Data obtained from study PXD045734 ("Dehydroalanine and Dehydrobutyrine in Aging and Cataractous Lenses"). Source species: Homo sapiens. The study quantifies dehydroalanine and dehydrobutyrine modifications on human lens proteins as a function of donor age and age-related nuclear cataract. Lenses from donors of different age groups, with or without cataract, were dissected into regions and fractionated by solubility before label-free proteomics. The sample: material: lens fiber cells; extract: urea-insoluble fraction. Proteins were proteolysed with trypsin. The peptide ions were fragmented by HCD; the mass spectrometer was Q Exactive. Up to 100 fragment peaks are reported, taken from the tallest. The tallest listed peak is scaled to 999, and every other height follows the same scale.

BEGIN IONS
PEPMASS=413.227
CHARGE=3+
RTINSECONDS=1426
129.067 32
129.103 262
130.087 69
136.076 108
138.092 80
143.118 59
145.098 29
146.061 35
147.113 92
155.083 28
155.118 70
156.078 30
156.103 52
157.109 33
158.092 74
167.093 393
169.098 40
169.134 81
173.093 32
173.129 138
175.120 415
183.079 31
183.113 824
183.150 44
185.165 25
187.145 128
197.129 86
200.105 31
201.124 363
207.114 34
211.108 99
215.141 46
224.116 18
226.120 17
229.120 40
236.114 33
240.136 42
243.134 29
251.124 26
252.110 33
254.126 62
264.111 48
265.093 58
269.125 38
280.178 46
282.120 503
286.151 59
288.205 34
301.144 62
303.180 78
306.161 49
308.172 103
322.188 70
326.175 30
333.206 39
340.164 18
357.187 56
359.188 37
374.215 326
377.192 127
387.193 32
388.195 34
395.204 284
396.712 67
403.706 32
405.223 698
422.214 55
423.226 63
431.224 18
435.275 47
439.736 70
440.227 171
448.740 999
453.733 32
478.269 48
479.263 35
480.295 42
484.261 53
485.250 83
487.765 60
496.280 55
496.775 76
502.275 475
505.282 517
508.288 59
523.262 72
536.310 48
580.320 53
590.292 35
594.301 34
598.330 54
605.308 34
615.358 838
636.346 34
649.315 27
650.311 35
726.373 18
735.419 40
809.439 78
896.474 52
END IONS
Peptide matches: {"EVLSH(+57.02)LQAQR": "90%"}
PTMs: carbamidomethylation on H5
Formula: C52H88N18O17
Explained intensity: 62%
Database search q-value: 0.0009
Protein match: Filensin (BFSP1, Q12934)
Position in protein: 230-239
Measured neutral mass: 1236.659 Da
Residues whose order the peaks leave open: E1-V2
Explained peaks: y(1)-H2O 157.109 | y(1)-NH3 158.092 | y(1) 175.120 | int QA 200.105 | a(2) 201.124 | b(2)-H2O 211.108 | b(2) 229.120 | int SH(+57.02)-CO 254.126 | int SH(+57.02)-H2O 264.111 | int H(+57.02)L-CO 280.178 | int SH(+57.02) 282.120 | y(2)-NH3 286.151 | y(2) 303.180 | int H(+57.02)L 308.172 | y(3)-NH3 357.187 | y(3) 374.215 | int LSH(+57.02)-H2O 377.192 | int LSH(+57.02) 395.204 | y(6)-NH3 2+ 396.712 | y(6) 2+ 405.223 | y(7)-H2O 2+ 439.736 | y(7)-NH3 2+ 440.227 | y(7) 2+ 448.740 | y(4)-H2O 484.261 | y(4)-NH3 485.250 | y(8)-H2O 2+ 496.280 | y(4) 502.275 | y(8) 2+ 505.282 | int LSH(+57.02)L 508.288 | int SH(+57.02)LQ 523.262 | y(5)-NH3 598.330 | b(5)-H2O 605.308 | y(5) 615.358 | y(6) 809.439 | y(7) 896.474